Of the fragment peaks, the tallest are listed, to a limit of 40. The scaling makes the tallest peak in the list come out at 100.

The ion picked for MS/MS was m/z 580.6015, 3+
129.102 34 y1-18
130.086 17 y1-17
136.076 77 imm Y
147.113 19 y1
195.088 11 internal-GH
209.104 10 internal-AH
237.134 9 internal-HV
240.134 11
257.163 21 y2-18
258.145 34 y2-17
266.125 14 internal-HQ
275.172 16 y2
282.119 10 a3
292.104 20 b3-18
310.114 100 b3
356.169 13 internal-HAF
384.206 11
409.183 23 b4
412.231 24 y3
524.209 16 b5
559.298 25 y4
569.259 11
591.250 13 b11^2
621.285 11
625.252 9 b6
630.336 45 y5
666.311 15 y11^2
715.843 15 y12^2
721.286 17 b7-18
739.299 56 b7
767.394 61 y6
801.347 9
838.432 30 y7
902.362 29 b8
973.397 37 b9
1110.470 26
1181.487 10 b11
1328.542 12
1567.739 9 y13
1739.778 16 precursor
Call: DGHVDTNYAHAFHQK
Est. probability: 0.99
Could also be: none close
Formula: C76H106N24O24; Calculated monoisotopic mass: 1738.7812 Da; Mass error: +0.9 ppm; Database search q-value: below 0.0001; Protein match: Uncharacterized protein (SMACR_03796, A0A8S9A4V9); Protein positions: 106-120; Taxon: Sordaria macrospora; Measured neutral mass: 1738.783 Da

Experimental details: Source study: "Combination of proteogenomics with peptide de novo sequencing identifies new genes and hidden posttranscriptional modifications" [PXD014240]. In terms of species, the sample is from Sordaria macrospora. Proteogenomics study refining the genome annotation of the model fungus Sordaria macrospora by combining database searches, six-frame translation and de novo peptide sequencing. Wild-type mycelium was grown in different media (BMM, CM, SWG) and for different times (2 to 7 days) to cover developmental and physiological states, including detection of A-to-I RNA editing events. Recorded for this sample: strain: R19027 (wild type); genotype: wild type; genome: PRJNA391581; material: mycelium; time: 7 days; medium: BMM liquid medium; method: trypsin digestion, pH 8. Proteolytic enzyme: trypsin.